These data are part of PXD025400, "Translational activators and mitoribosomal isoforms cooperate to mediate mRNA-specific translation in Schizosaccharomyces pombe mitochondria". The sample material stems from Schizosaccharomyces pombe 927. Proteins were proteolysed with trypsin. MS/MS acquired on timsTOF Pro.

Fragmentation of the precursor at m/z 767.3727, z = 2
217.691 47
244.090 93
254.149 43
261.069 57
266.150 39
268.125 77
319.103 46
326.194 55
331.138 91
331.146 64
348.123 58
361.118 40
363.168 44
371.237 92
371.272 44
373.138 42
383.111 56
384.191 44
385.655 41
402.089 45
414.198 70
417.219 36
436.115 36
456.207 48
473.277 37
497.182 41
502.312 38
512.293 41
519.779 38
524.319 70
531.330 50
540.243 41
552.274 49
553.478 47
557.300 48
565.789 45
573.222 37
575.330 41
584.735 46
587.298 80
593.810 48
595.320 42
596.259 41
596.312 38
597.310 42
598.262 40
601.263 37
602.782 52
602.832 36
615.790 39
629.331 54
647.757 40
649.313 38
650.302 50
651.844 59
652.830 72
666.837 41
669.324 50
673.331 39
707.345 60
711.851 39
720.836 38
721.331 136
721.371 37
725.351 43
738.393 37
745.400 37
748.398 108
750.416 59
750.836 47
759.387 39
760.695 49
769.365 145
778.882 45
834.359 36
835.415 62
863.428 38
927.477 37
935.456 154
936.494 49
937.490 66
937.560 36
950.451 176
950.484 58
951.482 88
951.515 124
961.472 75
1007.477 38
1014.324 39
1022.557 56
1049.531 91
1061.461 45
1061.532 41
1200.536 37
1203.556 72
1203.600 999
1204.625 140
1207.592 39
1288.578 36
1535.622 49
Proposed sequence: AC[Carbamidomethyl]VPGVSDTFEPVR
Assignment confidence: confident
Modifications: carbamidomethylation on C2
Chemical formula: C66H104N18O22S
Precursor mass error: +1.0 ppm
Bonds covered: 7 of 13
From protein: Spindle pole body component alp14 (alp14, O94534)
Organism: Schizosaccharomyces pombe
Observed mass: 1532.731 Da
Order taken from the database: A1-C2, P4-G5, T9-E11, P12-R14
Peak assignments:
int VPG 254.149
b3 331.146
y3 371.237
int PGVSD 456.207
y5-H2O 629.331
y12++ 651.844
y6 748.398
y7 863.428
y8 950.451
y9 1049.531
y11 1203.600